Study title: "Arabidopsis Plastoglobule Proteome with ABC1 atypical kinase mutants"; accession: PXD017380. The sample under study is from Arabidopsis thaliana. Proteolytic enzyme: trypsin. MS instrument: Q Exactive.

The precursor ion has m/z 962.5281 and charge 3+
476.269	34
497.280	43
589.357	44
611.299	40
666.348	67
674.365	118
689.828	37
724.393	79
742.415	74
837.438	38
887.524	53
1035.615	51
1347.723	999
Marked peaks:
ion	m/z
y4	476.269
b6-H2O	497.280
y5	589.357
y12^2	674.365
b8	742.415
y8	887.524
y12	1347.723
First choice: AGATTLNIPDTVGITLPSEFGQLITDLK, tentative
Neutral mass: 2884.562 Da